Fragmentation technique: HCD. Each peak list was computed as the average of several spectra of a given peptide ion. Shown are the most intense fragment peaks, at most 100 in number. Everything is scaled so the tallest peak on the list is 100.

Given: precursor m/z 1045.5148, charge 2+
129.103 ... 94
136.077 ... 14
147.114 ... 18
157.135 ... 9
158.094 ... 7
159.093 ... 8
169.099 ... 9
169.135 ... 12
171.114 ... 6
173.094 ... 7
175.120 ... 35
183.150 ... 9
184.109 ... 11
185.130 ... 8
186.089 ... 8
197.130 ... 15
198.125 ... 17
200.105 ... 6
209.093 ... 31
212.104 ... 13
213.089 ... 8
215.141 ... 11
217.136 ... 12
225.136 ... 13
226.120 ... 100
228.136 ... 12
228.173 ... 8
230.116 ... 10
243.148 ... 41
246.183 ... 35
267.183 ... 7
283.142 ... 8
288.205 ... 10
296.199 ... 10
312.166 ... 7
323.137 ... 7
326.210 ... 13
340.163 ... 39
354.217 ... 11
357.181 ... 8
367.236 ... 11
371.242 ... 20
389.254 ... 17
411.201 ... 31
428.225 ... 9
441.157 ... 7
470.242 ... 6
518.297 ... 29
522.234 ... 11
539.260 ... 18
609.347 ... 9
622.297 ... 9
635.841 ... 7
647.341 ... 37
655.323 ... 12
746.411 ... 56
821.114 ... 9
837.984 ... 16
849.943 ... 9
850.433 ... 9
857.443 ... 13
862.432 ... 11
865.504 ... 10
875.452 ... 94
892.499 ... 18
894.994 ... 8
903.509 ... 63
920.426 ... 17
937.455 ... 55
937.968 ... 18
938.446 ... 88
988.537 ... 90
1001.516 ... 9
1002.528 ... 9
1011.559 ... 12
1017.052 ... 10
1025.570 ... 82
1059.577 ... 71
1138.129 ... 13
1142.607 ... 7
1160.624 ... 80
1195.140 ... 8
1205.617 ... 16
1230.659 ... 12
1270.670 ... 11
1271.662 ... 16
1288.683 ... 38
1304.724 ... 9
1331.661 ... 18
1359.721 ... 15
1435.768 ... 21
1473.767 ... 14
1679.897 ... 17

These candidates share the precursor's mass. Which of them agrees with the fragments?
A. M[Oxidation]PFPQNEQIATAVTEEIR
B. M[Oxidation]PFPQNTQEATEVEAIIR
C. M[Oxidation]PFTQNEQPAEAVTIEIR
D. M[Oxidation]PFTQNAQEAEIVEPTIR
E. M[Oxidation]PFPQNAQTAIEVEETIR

M[Oxidation]PFPQNAQTAIEVEETIR, option E. Matches among the b and y ions: 8 for A, 5 for B, 3 for C, 4 for D and 14 for E.

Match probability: 0.95
Ions assigned:
175.120 y1
288.205 y2
389.254 y3
518.297 y4
647.341 y5
746.411 y6
875.452 y7
988.537 y8
1059.577 y9
1160.624 y10
1288.683 y11
1359.721 y12
1473.767 y13
849.943 y15(2+)
158.094 y1-NH3
371.242 y3-H2O
857.443 y7-H2O
1142.607 y10-H2O
1270.670 y11-H2O
1271.662 y11-NH3
635.841 y11-H2O(2+)
340.163 PQN internal
411.201 PQNA internal
470.242 PFPQ internal
539.260 PQNAQ internal
655.323 PFPQNA internal
850.433 y15(2+) isotope